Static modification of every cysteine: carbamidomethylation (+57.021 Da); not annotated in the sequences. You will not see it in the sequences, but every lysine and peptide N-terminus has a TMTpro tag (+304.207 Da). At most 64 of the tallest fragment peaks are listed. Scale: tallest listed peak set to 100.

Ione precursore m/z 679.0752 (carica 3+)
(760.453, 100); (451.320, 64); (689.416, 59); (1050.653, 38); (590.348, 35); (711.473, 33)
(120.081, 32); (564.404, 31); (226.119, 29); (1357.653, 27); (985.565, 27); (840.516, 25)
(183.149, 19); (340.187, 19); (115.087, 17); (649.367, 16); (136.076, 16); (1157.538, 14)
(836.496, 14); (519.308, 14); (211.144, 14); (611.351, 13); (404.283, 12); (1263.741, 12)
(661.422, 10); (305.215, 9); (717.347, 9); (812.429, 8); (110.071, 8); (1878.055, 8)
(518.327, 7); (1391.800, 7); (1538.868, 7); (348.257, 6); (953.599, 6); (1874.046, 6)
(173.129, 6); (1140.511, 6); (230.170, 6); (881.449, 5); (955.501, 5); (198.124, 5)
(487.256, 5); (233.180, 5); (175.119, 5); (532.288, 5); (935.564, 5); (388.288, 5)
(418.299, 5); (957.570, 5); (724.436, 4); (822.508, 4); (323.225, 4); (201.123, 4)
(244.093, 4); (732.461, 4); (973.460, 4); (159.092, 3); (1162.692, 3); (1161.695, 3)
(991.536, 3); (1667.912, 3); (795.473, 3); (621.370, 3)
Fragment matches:
- 451.320: y1
- 564.404: y2
- 711.473: y3
- 840.516: y4
- 953.599: y5
- 1050.653: y6
- 404.283: b1
- 519.308: b2
- 590.348: b3
- 689.416: b4
- 760.453: b5
- 985.565: b7
- 822.508: y4-H2O
- 1161.695: y7-NH3
- 661.422: a4
- 732.461: a5
- 957.570: a7
- 183.149: int PL-CO
- 198.124: int PQ-CO
- 211.144: int PL
- 226.119: int PQ
- 340.187: int PLE
- 487.256: int PLEF
- 120.081: imm. F
- 305.215: tag ion
- 1162.692: y7-NH3 isotope
Best hit: VDAVAPQPLEFLK (almost certain, 99%)
Chemical formula: C83[13C]14H157N17[15N]4O25 | Theoretical neutral mass: 2034.2011 Da | Matched intensity: 68% | Protein match: FLYWCH-type zinc finger-containing protein 1 (Flywch1, F7FDF2) | Taxon: Rattus norvegicus | Observed mass: 2034.204 Da

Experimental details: Species: Rattus norvegicus. Recorded for this sample: material: hippocampus; time: aged (70 weeks old at start); tmt mix: ethanol gavage and water gavage rats; fraction: 7. Protease: trypsin. Recorded on Q Exactive HF.